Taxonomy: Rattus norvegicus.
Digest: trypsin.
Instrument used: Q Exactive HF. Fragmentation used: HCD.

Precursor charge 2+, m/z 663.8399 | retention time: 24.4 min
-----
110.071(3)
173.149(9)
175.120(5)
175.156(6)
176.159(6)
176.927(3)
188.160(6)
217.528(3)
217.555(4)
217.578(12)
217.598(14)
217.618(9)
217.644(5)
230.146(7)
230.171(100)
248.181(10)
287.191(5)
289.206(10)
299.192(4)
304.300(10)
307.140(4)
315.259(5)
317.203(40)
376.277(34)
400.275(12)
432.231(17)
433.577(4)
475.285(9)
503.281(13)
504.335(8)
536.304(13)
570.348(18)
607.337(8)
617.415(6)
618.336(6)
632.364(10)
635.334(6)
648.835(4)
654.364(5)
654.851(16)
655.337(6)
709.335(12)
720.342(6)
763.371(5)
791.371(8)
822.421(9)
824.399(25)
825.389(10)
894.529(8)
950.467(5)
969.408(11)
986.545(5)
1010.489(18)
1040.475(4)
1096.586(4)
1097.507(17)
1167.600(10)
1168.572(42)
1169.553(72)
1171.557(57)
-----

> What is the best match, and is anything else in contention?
{"(tmt)-SWC(cam)GAC(cam)K(tmt)": 0.98}

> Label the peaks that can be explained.
m/z 230.17: intact tag
m/z 317.20: b1
m/z 376.28: y1
m/z 824.40: y5
m/z 1010.49: y6
m/z 503.28: b2
m/z 536.30: y2
m/z 289.21: a1
m/z 475.29: a2
m/z 791.37: b5
m/z 607.34: y3
m/z 720.34: b4

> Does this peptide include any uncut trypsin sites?
No missed sites.